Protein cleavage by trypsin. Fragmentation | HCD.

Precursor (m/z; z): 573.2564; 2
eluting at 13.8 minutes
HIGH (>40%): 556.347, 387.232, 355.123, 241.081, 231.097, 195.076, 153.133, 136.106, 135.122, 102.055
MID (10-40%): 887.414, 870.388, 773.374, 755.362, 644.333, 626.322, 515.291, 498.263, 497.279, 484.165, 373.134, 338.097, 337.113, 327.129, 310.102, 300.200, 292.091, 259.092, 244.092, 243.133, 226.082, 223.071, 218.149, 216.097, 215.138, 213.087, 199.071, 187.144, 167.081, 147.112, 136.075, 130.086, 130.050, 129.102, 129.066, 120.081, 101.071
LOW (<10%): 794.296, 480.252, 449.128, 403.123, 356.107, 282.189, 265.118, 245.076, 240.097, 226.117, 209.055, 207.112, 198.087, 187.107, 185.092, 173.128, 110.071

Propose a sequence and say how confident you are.
EENEEQSFK(+6)
Match confidence: confident

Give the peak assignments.
101.071 [Imm-Q] | 102.055 [a1] | 120.081 [Imm-F] | 135.122 [y1-H2O] | 136.106 [y1-NH3] | 153.133 [y1] | 198.087 [internal QS-H2O] | 216.097 [internal QS] | 226.082 [internal EN-H2O] | 231.097 [a2] | 241.081 [b2-H2O] | 244.092 [internal EN] | 259.092 [b2] | 282.189 [y2-H2O] | 300.200 [y2] | 355.123 [b3-H2O] | 356.107 [b3-NH3] | 373.134 [b3] | 387.232 [y3] | 484.165 [b4-H2O] | 497.279 [y4-H2O] | 498.263 [y4-NH3] | 515.291 [y4] | 626.322 [y5-H2O] | 644.333 [y5] | 755.362 [y6-H2O] | 773.374 [y6] | 870.388 [y7-NH3] | 887.414 [y7]